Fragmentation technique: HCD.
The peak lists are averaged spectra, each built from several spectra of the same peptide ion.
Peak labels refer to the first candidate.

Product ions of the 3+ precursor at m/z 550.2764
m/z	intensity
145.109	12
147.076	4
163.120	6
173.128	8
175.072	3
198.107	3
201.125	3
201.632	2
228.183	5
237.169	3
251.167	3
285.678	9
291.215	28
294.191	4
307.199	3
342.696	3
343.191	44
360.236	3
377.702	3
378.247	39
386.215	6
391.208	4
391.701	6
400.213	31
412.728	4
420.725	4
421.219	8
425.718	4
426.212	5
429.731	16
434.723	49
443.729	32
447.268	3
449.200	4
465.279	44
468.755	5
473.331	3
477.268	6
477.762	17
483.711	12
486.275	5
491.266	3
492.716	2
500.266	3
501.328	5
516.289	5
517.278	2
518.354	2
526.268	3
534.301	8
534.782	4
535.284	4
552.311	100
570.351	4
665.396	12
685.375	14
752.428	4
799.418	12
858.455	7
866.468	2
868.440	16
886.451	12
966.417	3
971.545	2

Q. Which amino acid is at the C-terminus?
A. Lysine (K).

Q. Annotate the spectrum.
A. tag ion = 145.109; int SS-CO = 147.076; int TV-CO = 173.128; int SS = 175.072; int TV = 201.125; b2²⁺ = 201.632; b3²⁺ = 251.167; b4-H3PO4²⁺ = 285.678; y1 = 291.215; b5-H3PO4²⁺ = 343.191; y2-H2O = 360.236; y2 = 378.247; b6-H3PO4²⁺ = 400.213; b7-H3PO4²⁺ = 443.729; y3-H2O = 447.268; b6²⁺ = 449.200; y3 = 465.279; a3 = 473.331; b7-H2O²⁺ = 483.711; b7²⁺ = 492.716; b8-H3PO4²⁺ = 500.266; b3 = 501.328; y4-H2O = 534.301; y4-NH3 = 535.284; y4 = 552.311; b4-H3PO4 = 570.351; y5 = 665.396; b5-H3PO4 = 685.375; y6 = 752.428; b6-H3PO4 = 799.418; y7 = 866.468; b7-H3PO4 = 886.451; b7-H2O = 966.417

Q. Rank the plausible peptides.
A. [iTRAQ4plex]-RTVS[Phospho]DNSLSSSK[iTRAQ4plex]
Probability correct: 99%
Lower-ranked matches: none in contention

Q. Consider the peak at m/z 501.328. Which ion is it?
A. The ion observed at m/z 501.328 is b3. It represents the first 3 residues (RTV), charge 1+.

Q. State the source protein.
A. Formin-binding protein 1 (Fnbp1, Q80TY0), residues 293 to 304.

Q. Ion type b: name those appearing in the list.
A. b2, b3, b6 and b7.

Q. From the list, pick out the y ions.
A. y1, y2, y3, y4, y5, y6 and y7.